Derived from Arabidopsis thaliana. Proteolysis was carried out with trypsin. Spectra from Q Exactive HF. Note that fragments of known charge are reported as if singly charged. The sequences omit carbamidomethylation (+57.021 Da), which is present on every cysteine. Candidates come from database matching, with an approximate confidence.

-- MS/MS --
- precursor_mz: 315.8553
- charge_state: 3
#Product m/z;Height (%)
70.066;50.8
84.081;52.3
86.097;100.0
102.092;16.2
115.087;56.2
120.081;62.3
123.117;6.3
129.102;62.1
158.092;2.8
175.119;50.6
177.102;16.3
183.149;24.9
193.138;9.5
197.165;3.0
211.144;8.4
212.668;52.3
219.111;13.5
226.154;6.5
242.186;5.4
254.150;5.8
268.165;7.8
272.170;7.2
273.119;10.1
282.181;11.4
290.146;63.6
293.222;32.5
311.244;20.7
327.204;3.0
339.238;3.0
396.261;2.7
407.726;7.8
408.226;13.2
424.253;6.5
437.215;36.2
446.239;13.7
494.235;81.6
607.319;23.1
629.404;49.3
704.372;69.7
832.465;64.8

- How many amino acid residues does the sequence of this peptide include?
  8 residues in total.

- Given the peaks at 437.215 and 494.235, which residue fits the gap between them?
  That is a gap of 57.020, so it matches glycine (G) (residue mass 57.021).

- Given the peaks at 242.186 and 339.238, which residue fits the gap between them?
  The difference is 97.052, which corresponds to proline (P), residue mass 97.053.

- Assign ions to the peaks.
  70.066 [immonium P] | 84.081 [immonium K-NH3] | 86.097 [immonium L/I] | 120.081 [immonium F] | 158.092 [y_1-NH3] | 175.119 [y_1] | 183.149 [internal PL-CO] | 211.144 [internal PL] | 219.111 [y_3++] | 226.154 [internal KP] | 242.186 [b_2] | 268.165 [internal PLG] | 273.119 [y_2-NH3] | 290.146 [y_2] | 311.244 [a_3] | 339.238 [b_3] | 396.261 [internal KPLG] | 408.226 [y_7-NH3++] | 437.215 [y_3] | 494.235 [y_4] | 607.319 [y_5] | 704.372 [y_6] | 832.465 [y_7]

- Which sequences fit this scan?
  LKPLGFDR (confident)

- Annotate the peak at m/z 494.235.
  Peak m/z 494.235 -> y_4: the last 4 residues (GFDR), charge 1+.

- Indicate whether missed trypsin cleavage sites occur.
  No site was missed.